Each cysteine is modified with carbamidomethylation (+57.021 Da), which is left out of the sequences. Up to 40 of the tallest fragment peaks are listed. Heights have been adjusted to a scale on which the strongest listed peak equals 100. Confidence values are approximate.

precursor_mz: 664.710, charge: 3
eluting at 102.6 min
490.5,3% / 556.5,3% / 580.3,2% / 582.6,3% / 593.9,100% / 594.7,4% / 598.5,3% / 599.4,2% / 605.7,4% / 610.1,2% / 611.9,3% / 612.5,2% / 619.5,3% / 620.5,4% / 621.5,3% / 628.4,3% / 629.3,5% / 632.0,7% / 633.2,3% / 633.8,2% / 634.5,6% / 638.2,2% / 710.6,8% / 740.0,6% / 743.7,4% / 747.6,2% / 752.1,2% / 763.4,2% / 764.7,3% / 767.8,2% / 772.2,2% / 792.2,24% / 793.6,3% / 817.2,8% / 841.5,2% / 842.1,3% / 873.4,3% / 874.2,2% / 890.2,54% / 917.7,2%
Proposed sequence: VNPVYVGNVAWAHILALR
How sure: strong, 90%
Calculated monoisotopic mass: 1991.1105 Da
Interpreted peaks:
490.5,3% unknown / 556.5,3% unknown / 580.3,2% unknown / 582.6,3% unknown / 593.9,100% y16³⁺ / 594.7,4% unknown / 598.5,3% unknown / 599.4,2% unknown / 605.7,4% unknown / 610.1,2% unknown / 611.9,3% unknown / 612.5,2% unknown / 619.5,3% unknown / 620.5,4% unknown / 621.5,3% unknown / 628.4,3% unknown / 629.3,5% unknown / 632.0,7% unknown / 633.2,3% unknown / 633.8,2% unknown / 634.5,6% unknown / 638.2,2% unknown / 710.6,8% y13²⁺ / 740.0,6% unknown / 743.7,4% unknown / 747.6,2% unknown / 752.1,2% unknown / 763.4,2% unknown / 764.7,3% unknown / 767.8,2% unknown / 772.2,2% unknown / 792.2,24% y14²⁺ / 793.6,3% y7 / 817.2,8% b15²⁺ / 841.5,2% unknown / 842.1,3% unknown / 873.4,3% unknown / 874.2,2% unknown / 890.2,54% y16²⁺ / 917.7,2% unknown

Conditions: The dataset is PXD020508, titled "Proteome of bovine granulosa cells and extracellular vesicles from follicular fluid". Sample from Bos taurus. Recorded for this sample: material: follicular fluid extracellular vesicles; setting: small antral follicles 3-6 mm; extract: SDS-PAGE 10 bands, in-gel trypsin digest. For digestion, trypsin was used. Measured on LTQ Orbitrap Velos. The fragment scans are low resolution (about ±0.5 m/z).